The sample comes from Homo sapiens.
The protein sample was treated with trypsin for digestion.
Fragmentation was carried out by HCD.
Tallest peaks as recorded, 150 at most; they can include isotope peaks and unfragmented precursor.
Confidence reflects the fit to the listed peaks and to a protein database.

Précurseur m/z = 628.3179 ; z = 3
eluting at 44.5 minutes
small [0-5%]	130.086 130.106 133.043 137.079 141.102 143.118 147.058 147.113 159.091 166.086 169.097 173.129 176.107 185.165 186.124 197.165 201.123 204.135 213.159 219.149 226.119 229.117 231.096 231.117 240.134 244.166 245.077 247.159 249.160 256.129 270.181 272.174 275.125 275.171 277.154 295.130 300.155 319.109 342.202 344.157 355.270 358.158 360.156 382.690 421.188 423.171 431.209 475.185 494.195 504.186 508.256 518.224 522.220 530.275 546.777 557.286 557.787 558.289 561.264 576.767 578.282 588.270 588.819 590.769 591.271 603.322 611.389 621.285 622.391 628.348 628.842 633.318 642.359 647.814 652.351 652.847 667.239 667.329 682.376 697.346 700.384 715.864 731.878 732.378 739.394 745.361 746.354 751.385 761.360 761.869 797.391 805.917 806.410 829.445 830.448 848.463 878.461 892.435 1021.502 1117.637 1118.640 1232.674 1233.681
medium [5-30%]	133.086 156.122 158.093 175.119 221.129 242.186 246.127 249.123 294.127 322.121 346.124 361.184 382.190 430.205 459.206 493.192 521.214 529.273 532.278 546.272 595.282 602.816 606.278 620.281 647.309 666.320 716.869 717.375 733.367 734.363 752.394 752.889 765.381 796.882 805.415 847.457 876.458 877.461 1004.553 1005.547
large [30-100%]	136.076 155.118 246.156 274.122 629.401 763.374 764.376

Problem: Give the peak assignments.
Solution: 141.102 -> int. PA-CO | 158.093 -> y1-NH3 | 169.097 -> int. PA | 175.119 -> y1 | 201.123 -> int. DL-CO | 221.129 -> int. FT-CO | 229.117 -> int. DL | 231.096 -> int. TE | 242.186 -> int. LK | 245.077 -> int. ED | 246.127 -> a2 | 246.156 -> y2 | 247.159 -> y2 isotope | 249.123 -> int. FT | 256.129 -> int. PAS | 274.122 -> b2 | 275.125 -> b2 isotope | 344.157 -> y3-NH3 | 346.124 -> int. TED | 355.270 -> int. LKL | 358.158 -> int. EDL | 361.184 -> y3 | 382.190 -> y7++ | 382.690 -> y7++ isotope | 421.188 -> b3 | 459.206 -> int. TEDL | 493.192 -> int. FTED | 494.195 -> int. FTED isotope | 508.256 -> y4 | 518.224 -> int. PASFD | 595.282 -> y5 | 666.320 -> y6 | 731.878 -> y13++ | 732.378 -> y13++ isotope | 745.361 -> y7-H2O | 746.354 -> y7-NH3 | 763.374 -> y7 | 764.376 -> y7 isotope | 765.381 -> y7 2nd isotope | 805.415 -> y14++ | 805.917 -> y14++ isotope | 876.458 -> y8 | 877.461 -> y8 isotope | 878.461 -> y8 2nd isotope | 1004.553 -> y9 | 1005.547 -> y9 isotope | 1117.637 -> y10 | 1118.640 -> y10 isotope | 1232.674 -> y11 | 1233.681 -> y11 isotope

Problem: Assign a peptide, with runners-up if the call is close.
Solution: [+43.0058]-VMFTEDLKLPASFDAR (confidence 0.99)

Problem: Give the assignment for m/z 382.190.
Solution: The peak at m/z 382.190 comes from y7++, that is, the last 7 residues (PASFDAR), charge 2+.

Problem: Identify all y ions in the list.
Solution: y1, y2, y3, y4, y5, y6, y7, y8, y9, y10, y11, y13 and y14.